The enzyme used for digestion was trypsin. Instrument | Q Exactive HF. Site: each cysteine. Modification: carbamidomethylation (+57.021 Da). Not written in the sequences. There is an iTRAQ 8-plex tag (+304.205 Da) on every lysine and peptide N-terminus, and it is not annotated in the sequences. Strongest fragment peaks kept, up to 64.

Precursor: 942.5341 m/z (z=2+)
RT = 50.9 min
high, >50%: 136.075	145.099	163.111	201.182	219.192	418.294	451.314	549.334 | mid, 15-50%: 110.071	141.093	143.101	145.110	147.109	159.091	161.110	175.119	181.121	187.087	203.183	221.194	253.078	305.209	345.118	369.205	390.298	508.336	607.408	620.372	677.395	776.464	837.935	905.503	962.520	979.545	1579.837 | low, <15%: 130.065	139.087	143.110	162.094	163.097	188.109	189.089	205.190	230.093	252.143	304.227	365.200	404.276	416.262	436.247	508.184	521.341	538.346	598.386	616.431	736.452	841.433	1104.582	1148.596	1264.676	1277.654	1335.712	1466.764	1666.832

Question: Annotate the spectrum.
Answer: y1+ +K at 451.31 | y2+ +G at 508.34 | y3+ +V at 607.41 | y4+ +E at 736.45 | y6+ +GW at 979.55 | y9+ +GVE at 1264.68 | y10+ +A at 1335.71 | y11+ +M at 1466.76 | b1+ +L at 418.29 | b2+ +M at 549.33 | b3+ +A at 620.37 | b4+ +G at 677.40 | b5+ +V at 776.46 | b6+ +E at 905.50 | b7+ +G at 962.52 | b8+ +W at 1148.60 | b9+ +E at 1277.65 | a1+ at 390.30 | a2+ at 521.34 | Imm-W at 159.09 | tag ion at 305.21

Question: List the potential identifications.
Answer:
1) LMAGVEGWEVGK	99%

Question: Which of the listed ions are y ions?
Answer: y1, y2, y3, y4, y6, y9, y10 and y11.